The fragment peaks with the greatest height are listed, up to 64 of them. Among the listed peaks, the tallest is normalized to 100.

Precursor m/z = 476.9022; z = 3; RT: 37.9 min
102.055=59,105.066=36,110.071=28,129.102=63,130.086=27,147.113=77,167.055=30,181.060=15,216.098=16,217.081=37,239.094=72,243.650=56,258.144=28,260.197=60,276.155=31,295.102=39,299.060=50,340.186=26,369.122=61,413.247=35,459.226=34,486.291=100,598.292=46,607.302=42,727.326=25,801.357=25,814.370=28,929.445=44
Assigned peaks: imm E 102.055, y1-H2O 129.102, y1-NH3 130.086, y1 147.113, b2 216.098, y4^2+ 243.650, y2-H2O 258.144, y2 276.155, internal EPL 340.186, y4 486.291, b5 598.292, y10^2+ 607.302, b7 814.370
Match: SQRPEESEPLEK
ID confidence: 99%
Modifications: none | Chemical formula: C59H97N17O24 | Calculated monoisotopic mass: 1427.6892 Da | Error: -3.1 ppm | Cleavages seen: 6 of 11 | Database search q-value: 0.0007 | Source protein: 5'-nucleotidase domain-containing protein 1 (NT5DC1, Q5TFE4) | Residues: 345-356

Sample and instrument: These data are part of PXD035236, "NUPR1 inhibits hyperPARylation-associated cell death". Origin (species): Homo sapiens. Sample conditions: strain: MiaPaCa-2; material: cell lysate immunoprecipitate; treatment: glucose starvation; time: 24 h; extract: anti-GFP immunoprecipitation (GFP-Trap). Proteins were cut into peptides with trypsin. Acquired on Q Exactive Plus with HCD.